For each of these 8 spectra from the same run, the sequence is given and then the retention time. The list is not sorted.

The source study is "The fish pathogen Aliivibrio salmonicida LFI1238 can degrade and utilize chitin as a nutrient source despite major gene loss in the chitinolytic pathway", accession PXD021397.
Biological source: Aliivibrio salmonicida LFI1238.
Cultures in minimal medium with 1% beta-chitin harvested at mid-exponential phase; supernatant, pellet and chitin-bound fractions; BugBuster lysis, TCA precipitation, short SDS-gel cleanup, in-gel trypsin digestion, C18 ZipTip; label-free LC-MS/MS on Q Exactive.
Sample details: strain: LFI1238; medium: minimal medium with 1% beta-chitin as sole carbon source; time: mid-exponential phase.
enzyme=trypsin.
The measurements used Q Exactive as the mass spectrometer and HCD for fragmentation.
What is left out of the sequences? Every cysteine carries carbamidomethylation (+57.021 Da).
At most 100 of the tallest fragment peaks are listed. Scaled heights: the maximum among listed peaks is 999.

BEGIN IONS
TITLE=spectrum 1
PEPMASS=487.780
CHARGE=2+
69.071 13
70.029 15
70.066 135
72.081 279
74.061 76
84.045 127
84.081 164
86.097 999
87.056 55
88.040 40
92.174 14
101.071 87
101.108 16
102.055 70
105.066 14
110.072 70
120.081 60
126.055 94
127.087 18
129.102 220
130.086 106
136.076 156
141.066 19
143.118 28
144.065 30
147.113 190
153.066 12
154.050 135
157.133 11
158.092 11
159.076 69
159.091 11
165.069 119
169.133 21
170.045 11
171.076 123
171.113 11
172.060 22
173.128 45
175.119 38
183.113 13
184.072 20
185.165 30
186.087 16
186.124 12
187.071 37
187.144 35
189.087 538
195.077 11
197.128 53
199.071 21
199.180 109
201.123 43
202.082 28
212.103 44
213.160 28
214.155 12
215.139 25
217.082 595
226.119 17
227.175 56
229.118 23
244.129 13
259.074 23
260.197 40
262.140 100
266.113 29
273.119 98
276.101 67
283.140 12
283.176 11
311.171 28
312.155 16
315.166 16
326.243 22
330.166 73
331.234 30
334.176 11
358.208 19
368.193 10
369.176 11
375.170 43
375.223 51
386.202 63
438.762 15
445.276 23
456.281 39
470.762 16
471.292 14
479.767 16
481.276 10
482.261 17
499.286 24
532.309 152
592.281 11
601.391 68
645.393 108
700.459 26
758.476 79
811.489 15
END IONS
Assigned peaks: imm. E-H2O (84.045); imm. K-NH3 (84.081); imm. L/I (86.097); imm. N (87.056); imm. K (101.108); imm. E (102.055); y1-H2O (129.102); y1-NH3 (130.086); y1 (147.113); internal NA-CO (158.092); internal LS-CO (173.128); internal LS-H2O (183.113); internal SN-H2O (184.072); internal NA (186.087); a2 (189.087); b2-H2O (199.071); internal LL-CO (199.180); internal LS (201.123); internal SN (202.082); b2 (217.082); internal LL (227.175); y2 (260.197); internal SNA (273.119); b3-H2O (312.155); internal LSN (315.166); b3 (330.166); y3 (331.234); internal LSNA (386.202); y4 (445.276); y5 (532.309); y6 (645.393); y7 (758.476)
Plausible peptides:
* SELLSNALK (confidence 99%)
RT (min): 24.6

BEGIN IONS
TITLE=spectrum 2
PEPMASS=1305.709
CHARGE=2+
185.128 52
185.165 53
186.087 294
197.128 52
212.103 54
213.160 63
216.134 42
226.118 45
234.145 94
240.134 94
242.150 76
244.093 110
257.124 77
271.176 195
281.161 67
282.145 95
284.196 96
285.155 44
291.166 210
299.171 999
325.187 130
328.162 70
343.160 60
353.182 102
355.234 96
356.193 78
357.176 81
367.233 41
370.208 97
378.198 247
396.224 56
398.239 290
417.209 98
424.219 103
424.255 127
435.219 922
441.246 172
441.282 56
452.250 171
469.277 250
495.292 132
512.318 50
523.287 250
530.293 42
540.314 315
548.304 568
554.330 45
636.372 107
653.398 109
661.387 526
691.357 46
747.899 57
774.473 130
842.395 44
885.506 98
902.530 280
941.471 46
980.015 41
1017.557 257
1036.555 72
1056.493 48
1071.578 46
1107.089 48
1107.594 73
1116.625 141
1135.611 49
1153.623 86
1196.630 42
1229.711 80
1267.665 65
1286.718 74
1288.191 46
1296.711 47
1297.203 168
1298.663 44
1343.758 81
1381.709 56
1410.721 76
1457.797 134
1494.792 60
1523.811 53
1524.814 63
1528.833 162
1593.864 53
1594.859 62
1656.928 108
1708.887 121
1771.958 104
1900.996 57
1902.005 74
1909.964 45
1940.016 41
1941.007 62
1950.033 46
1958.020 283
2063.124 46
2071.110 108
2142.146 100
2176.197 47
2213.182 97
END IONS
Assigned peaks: internal AL (185.128); internal LV-CO (185.165); b2 (186.087); internal LV (213.160); y2-H2O (216.134); y2 (234.145); internal QI (242.150); internal DQ (244.093); a3 (271.176); b3-H2O (281.161); b3-NH3 (282.145); internal ALV (284.196); y3 (291.166); b3 (299.171); internal VDQ (343.160); internal QIL (355.234); internal DQI (357.176); y4 (378.198); b4 (398.239); y5-H2O (417.209); y5 (435.219); internal NNLV (441.246); a5 (441.282); b5-NH3 (452.250); b5 (469.277); a6 (512.318); b6-NH3 (523.287); y6-H2O (530.293); b6 (540.314); y6 (548.304); b7-NH3 (636.372); b7 (653.398); y7 (661.387); b14 2+ (691.357); b15 2+ (747.899); y8 (774.473); y9-NH3 (885.506); y9 (902.530); y10 (1017.557); y21 2+ (1071.578); y22 2+ (1107.089); y22 2+ M+1 (1107.594); y11 (1116.625); b12-H2O (1135.611); b12 (1153.623); y12 (1229.711); b13 (1267.665); precursor-H2O 2+ (1296.711); precursor-NH3 2+ (1297.203); y13 (1343.758); b14 (1381.709); y14 (1457.797); b15 (1494.792); y15 (1528.833); b16 (1593.864); b16 M+1 (1594.859); y16 (1656.928); b17 (1708.887); y17 (1771.958); y18 (1900.996); y18 M+1 (1902.005); y19-H2O (1940.016); y19-NH3 (1941.007); b19 (1950.033); y19 (1958.020); b20 (2063.124); y20 (2071.110); y21 (2142.146); b21 (2176.197); y22 (2213.182)
Plausible peptides:
* NALVAALGEDKANNLVDQILLGSGSK (confidence 99%)
RT (min): 54.8

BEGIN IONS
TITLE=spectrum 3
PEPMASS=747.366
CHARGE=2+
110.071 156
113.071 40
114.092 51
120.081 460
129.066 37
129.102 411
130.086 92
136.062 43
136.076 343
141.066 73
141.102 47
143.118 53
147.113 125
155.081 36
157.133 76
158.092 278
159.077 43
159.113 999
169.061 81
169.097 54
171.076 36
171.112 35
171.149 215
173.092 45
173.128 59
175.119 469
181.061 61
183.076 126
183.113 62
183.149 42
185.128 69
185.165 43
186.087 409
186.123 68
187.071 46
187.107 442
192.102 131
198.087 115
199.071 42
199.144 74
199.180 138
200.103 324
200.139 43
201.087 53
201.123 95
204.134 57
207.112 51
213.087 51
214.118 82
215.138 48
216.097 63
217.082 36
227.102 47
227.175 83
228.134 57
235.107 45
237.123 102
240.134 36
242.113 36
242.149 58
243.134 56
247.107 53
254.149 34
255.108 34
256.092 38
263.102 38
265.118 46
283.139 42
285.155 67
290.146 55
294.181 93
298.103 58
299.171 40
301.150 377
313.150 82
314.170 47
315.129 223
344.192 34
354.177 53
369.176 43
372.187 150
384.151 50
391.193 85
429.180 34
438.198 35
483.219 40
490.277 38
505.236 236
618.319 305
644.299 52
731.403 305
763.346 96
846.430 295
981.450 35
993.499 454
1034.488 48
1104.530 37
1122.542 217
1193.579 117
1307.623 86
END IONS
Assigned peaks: imm. F (120.081); y1-NH3 (158.092); a2 (159.113); b2-H2O (169.097); internal AE-CO (173.092); y1 (175.119); internal AE-H2O (183.076); internal NA (186.087); internal VN-CO (186.123); b2 (187.107); internal NT-H2O (198.087); internal TD-H2O (199.071); internal IL-CO (199.180); internal LN-CO (200.139); internal AE (201.087); internal VN (214.118); internal NT (216.097); internal TD (217.082); internal IL (227.175); internal LN (228.134); internal FD-CO (235.107); internal FD (263.102); b3-H2O (283.139); internal VNA (285.155); y2 (290.146); b3 (301.150); internal NAE (315.129); a4 (344.192); b4-H2O (354.177); b4 (372.187); y3 (391.193); b5-H2O (483.219); y4 (505.236); y5 (618.319); y6 (731.403); y7 (846.430); y8 (993.499); y9-H2O (1104.530); y9 (1122.542); y10 (1193.579); y11 (1307.623)
Plausible peptides:
* SVNAEFDILNTDR (confidence 99%)
RT (min): 38.7

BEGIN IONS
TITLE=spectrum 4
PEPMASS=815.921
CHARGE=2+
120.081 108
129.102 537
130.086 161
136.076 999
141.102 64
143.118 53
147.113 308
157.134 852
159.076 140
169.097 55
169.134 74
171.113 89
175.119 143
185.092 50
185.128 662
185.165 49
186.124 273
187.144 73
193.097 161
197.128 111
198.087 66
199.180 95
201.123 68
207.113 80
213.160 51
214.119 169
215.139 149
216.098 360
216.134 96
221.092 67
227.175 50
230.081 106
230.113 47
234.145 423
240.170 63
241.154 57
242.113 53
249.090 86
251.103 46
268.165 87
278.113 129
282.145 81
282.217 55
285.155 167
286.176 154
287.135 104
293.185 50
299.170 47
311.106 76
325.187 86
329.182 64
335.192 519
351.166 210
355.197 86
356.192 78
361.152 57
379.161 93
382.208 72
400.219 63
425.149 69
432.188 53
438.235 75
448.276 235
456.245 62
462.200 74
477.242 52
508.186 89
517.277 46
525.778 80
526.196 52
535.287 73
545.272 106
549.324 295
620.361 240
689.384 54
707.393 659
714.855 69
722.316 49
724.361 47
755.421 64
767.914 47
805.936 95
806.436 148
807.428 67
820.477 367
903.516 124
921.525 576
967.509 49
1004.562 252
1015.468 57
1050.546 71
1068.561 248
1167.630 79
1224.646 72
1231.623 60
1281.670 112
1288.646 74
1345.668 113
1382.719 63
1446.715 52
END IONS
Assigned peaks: y1-H2O (129.102); y1-NH3 (130.086); imm. Y (136.076); y1 (147.113); a2 (157.134); internal TG (159.076); b2 (185.128); internal LT-CO (187.144); internal GY-CO (193.097); internal LT-H2O (197.128); internal TGG-H2O (198.087); internal LS (201.123); internal LT (215.139); internal TGG (216.098); y2-H2O (216.134); internal GY (221.092); y2 (234.145); internal M(ox)T (249.090); b3-H2O (268.165); internal GGY (278.113); b3 (286.176); internal YM(ox) (311.106); b4-H2O (325.187); internal LTGG (329.182); y3 (335.192); internal TGGY (379.161); b5-H2O (382.208); b5 (400.219); internal GGYM(ox) (425.149); y4 (448.276); y10-H2O 2+ (525.778); b6-H2O (545.272); y5 (549.324); y6 (620.361); y7-H2O (689.384); y7 (707.393); y14-H2O 2+ (714.855); y8 (820.477); y9-H2O (903.516); y9 (921.525); y10-CH4SO (1004.562); y10-H2O (1050.546); y10 (1068.561); y11-CH4SO (1167.630); y12-CH4SO (1224.646); y11 (1231.623); y13-CH4SO (1281.670); y12 (1288.646); y13 (1345.668); y14-CH4SO (1382.719); y14 (1446.715)
Plausible peptides:
* ALTGGYM(ox)TLSATLTSK (confidence 99%)
RT (min): 33.3

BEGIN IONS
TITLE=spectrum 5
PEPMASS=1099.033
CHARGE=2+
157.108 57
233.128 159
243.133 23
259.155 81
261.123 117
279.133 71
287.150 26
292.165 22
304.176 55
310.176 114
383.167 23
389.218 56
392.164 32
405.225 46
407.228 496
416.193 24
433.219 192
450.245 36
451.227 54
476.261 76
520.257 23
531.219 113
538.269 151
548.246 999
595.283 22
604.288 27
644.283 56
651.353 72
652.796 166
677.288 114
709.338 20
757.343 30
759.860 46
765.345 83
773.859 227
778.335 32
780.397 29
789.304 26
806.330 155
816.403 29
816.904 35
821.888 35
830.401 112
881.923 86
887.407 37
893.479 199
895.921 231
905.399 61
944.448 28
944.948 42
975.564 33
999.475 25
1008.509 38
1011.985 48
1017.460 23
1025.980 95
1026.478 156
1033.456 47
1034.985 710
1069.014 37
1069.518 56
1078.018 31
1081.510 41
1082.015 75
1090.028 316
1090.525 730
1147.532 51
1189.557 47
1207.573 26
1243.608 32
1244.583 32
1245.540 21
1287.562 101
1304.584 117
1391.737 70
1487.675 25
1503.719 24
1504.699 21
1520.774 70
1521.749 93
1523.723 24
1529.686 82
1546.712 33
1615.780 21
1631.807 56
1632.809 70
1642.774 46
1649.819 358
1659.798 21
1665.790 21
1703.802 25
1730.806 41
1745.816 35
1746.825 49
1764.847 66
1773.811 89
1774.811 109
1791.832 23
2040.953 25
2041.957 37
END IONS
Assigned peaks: internal PY-CO (233.128); internal IE (243.133); internal PY (261.123); b2-NH3 (287.150); y2-H2O (292.165); b2 (304.176); y2 (310.176); y3-H2O (389.218); internal MPY (392.164); a3 (405.225); y3 (407.228); b3-NH3 (416.193); b3 (433.219); y4-H2O (520.257); b4-NH3 (531.219); y4 (538.269); b4 (548.246); b9 2+ (595.283); b10-NH3 2+ (644.283); y5 (651.353); b10 2+ (652.796); b5 (677.288); b11 2+ (709.338); b12-NH3 2+ (765.345); b12 2+ (773.859); a6 (778.335); y6 (780.397); b6-NH3 (789.304); b6 (806.330); y13-H2O 2+ (816.403); y13-NH3 2+ (816.904); b13-NH3 2+ (821.888); b13 2+ (830.401); y7 (893.479); b14 2+ (895.921); b7 (905.399); b15 2+ (944.448); b15 2+ M+1 (944.948); y8 (1008.509); y16-H2O 2+ (1011.985); b16-NH3 2+ (1017.460); b16 2+ (1025.980); b16 2+ M+1 (1026.478); b8 (1033.456); precursor-H2O 2+ (1090.028); precursor-NH3 2+ (1090.525); b9 (1189.557); b10-NH3 (1287.562); b10 (1304.584); y11 (1391.737); y12 (1520.774); b12-NH3 (1529.686); b12 (1546.712); y13-H2O (1631.807); y13-H2O M+1 (1632.809); b13-NH3 (1642.774); y13 (1649.819); b13 (1659.798); y14-H2O (1746.825); y14 (1764.847); b14-NH3 (1773.811); b14-NH3 M+1 (1774.811); y16 (2040.953); y16 M+1 (2041.957)
Plausible peptides:
* RFEDEEVQRDIEIMPYK (confidence 99%)
RT (min): 31.1

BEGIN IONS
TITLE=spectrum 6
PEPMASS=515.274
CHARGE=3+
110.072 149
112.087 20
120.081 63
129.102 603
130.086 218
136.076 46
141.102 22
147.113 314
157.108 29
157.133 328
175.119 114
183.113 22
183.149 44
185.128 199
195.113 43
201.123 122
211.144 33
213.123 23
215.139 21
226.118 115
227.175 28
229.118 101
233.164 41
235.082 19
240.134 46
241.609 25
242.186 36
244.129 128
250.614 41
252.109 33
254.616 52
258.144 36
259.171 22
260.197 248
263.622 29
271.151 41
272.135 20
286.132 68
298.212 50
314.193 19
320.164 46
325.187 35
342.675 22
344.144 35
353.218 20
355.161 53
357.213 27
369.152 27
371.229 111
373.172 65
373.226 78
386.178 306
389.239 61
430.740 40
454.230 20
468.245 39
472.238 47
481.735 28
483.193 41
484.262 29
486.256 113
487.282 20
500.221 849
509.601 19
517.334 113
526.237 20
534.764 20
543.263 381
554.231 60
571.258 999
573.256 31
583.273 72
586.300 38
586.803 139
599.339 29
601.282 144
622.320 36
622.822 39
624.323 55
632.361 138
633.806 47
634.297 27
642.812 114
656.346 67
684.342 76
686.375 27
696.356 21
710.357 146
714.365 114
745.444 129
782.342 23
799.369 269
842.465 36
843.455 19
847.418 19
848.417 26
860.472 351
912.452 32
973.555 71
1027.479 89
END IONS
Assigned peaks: imm. R-NH3 (112.087); y1-H2O (129.102); y1-NH3 (130.086); y1 (147.113); internal LD-CO (201.123); internal LD (229.118); internal KE-H2O (240.134); b5-H2O 2+ (241.609); y2-H2O (242.186); internal DK (244.129); b5 2+ (250.614); internal KE (258.144); y4 2+ (259.171); y2 (260.197); b3 (271.151); b6 2+ (286.132); b7 2+ (342.675); internal DLD (344.144); internal DKE-H2O (355.161); internal LDK (357.213); b4-NH3 (369.152); y3-H2O (371.229); internal DKE (373.172); y6 2+ (373.226); b4 (386.178); y3 (389.239); y7 2+ (430.740); internal DLDK (472.238); b5-NH3 (483.193); internal LDKE (486.256); y8 2+ (487.282); b5 (500.221); precursor-NH3 3+ (509.601); y4 (517.334); a6 (543.263); b6-NH3 (554.231); b6 (571.258); y5 (632.361); b12-H2O 2+ (633.806); b12-NH3 2+ (634.297); b12 2+ (642.812); a7 (656.346); b7 (684.342); y6 (745.444); b8-NH3 (782.342); b8 (799.369); y7-H2O (842.465); y7 (860.472); b9 (912.452); y8 (973.555); b10 (1027.479)
Plausible peptides:
* RGGDNALDLDKEIK (confidence 99%)
Likely interfering peptide: ALLAPLNHPETAHR, charge 3, m/z 513.95; its peaks: y1 (175.119); b2 (185.128); b3 (298.212); y4 (484.262); y6 (710.357); y7 (847.418)
RT (min): 18.2

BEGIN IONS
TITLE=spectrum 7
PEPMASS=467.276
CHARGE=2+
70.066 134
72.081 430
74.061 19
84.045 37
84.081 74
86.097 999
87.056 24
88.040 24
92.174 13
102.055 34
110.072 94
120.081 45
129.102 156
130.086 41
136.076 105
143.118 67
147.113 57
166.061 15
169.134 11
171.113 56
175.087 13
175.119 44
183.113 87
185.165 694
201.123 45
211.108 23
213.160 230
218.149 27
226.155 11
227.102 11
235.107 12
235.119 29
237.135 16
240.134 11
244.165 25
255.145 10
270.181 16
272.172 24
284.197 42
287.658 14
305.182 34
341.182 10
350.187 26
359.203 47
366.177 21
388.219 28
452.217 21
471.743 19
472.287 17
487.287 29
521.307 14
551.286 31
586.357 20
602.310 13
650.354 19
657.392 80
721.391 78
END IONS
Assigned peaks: imm. V (72.081); imm. T (74.061); imm. K-NH3 (84.081); imm. L/I (86.097); y1-H2O (129.102); y1-NH3 (130.086); internal VA-CO (143.118); y1 (147.113); internal VA (171.113); a2 (185.165); b2 (213.160); internal VAV (270.181); b3 (284.197); y3 (305.182); y4-CH4SO (388.219); y4 (452.217); y5-CH4SO (487.287); y5 (551.286); y6-CH4SO (586.357); y6 (650.354); y7-CH4SO (657.392); y7 (721.391)
Plausible peptides:
* LVAVVM(ox)GTK (confidence 99%)
RT (min): 17.8

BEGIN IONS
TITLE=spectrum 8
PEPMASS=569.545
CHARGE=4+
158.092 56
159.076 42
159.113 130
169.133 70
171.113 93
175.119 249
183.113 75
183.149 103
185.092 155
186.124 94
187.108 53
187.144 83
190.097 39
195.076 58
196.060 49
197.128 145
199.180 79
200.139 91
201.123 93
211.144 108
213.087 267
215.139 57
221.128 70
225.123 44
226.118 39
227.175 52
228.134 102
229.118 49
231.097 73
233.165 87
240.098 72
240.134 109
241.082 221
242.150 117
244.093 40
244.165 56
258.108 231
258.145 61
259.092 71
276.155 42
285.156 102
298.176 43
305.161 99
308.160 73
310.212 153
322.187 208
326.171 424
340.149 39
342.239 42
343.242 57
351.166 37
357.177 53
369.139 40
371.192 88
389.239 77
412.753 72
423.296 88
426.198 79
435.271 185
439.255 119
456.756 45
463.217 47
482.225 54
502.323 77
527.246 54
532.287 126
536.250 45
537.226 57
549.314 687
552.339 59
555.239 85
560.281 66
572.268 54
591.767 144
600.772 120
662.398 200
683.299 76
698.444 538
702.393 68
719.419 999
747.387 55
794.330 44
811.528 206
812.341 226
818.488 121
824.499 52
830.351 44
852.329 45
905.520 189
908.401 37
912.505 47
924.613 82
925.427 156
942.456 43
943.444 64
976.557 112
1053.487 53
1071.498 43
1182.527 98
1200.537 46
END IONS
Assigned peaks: y1-NH3 (158.092); internal AS (159.076); internal SV-CO (159.113); internal VA (171.113); y1 (175.119); internal GK (186.124); internal SV (187.108); internal IN-CO (200.139); internal EV-CO (201.123); internal IN (228.134); internal EV (229.118); a2 (231.097); internal EQ-H2O (240.098); internal KE-H2O (240.134); b2-H2O (241.082); internal LQ (242.150); internal EQ (258.108); internal KE (258.145); b2 (259.092); internal GIN (285.156); y2-NH3 (305.161); y2 (322.187); internal QEV (357.177); internal QEL (371.192); b4-H2O (426.198); y3 (435.271); b8-H2O 2+ (463.217); b9-H2O 2+ (527.246); y4-NH3 (532.287); b9 2+ (536.250); y4 (549.314); b5-H2O (555.239); b10-H2O 2+ (591.767); b10 2+ (600.772); y5 (662.398); b6-H2O (683.299); y6-NH3 (702.393); y6 (719.419); b7-H2O (812.341); y7 (818.488); b7 (830.351); y8 (905.520); b8-H2O (925.427); b8 (943.444); y9 (976.557); b9-H2O (1053.487); b9 (1071.498); b10-H2O (1182.527); b10 (1200.537)
Plausible peptides:
* EEGKEQELQEVASVGINLFR (confidence 99%)
RT (min): 50.6